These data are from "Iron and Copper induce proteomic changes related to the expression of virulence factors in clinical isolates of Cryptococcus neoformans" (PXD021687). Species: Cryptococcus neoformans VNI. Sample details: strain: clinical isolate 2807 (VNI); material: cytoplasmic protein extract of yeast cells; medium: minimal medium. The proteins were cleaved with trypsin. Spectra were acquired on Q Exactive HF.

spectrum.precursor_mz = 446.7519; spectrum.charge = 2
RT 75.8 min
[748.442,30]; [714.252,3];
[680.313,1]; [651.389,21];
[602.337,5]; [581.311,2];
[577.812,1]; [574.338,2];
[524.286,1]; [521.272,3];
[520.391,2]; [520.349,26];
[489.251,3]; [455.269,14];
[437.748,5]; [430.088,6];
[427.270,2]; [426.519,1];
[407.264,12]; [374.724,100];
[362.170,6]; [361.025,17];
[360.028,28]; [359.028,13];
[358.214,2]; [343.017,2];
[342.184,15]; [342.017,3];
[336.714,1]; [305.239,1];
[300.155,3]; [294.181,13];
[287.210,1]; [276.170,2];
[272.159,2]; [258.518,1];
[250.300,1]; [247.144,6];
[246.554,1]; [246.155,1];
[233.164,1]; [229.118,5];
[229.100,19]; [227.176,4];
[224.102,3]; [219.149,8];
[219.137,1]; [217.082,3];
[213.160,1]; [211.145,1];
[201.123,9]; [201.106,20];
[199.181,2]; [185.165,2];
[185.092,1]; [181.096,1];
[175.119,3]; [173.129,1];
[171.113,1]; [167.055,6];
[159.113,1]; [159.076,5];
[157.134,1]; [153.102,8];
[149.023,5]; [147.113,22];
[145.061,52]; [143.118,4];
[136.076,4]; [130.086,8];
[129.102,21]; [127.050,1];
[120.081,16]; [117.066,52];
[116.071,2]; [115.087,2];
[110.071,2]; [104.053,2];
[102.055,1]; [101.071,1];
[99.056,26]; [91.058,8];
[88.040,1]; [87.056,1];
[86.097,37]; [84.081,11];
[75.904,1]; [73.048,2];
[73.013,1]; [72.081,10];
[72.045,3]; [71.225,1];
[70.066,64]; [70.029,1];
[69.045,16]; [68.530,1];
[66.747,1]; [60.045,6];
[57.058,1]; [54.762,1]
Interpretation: GSPMILFK
Reliability: very high
PTMs: none; Molecular formula: C42H69N9O10S; Theoretical neutral mass: 891.4888 Da; Precursor error: +0.5 ppm; Intensity explained: 68%; Bonds covered: 6 of 7; Protein: glutamine--fructose-6-phosphate transaminase (isomerizing) (CNAG_01164, J9VNJ0); Residues: 48-55; Organism: Cryptococcus neoformans; Measured neutral mass: 891.489 Da; Order not fixed by the main ion series: G1-S2
Fragment assignments: 374.72: y6++, 70.07: immonium P, 117.07: a2, 145.06: b2, 86.10: immonium L/I, 748.44: y6, 520.35: y4, 147.11: y1, 129.10: y1-H2O, 651.39: y5, 201.11: internal-PM-CO, 229.10: internal-PM, 120.08: immonium F, 342.18: internal-PMI, 455.27: internal-PMIL, 294.18: y2, 407.26: y3, 84.08: immonium K-NH3, 130.09: y1-NH3, 60.05: immonium S, 437.75: parent-H2O++, 602.34: internal-PMILF, 227.18: internal-IL, 224.10: b3-H2O, 276.17: y2-H2O, 199.18: internal-IL-CO, 581.31: b6-H2O, 104.05: immonium M, 358.21: internal-MIL, 127.05: b2-H2O, 185.09: internal-SP